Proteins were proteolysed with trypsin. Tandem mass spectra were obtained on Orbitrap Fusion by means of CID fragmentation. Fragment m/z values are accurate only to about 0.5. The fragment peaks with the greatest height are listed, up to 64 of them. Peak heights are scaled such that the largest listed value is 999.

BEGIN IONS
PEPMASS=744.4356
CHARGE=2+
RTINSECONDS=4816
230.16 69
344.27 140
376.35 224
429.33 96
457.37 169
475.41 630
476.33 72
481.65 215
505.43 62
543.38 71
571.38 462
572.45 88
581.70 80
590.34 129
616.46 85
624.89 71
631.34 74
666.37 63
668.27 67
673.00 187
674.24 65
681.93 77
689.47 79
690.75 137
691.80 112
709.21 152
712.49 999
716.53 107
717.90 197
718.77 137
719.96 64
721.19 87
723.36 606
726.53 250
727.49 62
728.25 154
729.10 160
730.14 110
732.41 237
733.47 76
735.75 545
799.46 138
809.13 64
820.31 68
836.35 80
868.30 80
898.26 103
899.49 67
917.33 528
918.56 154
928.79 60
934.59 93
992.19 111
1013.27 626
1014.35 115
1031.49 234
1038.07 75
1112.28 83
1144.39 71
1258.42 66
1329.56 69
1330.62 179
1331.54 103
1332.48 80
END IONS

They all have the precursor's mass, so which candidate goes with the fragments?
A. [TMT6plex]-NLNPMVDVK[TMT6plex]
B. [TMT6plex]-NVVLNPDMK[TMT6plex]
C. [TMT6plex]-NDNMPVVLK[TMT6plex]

Which one? A, [TMT6plex]-NLNPMVDVK[TMT6plex].

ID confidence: high
Fragment ions: 475.41 -> y2, 735.75 -> precursor-H2O^2, 571.38 -> b3, 1031.49 -> y7, 376.35 -> y1, 457.37 -> b2, 344.27 -> b1, 799.46 -> b5, 590.34 -> y3, 429.33 -> a2, 572.45 -> b3+i, 689.47 -> y4, 476.33 -> y2+i, 543.38 -> a3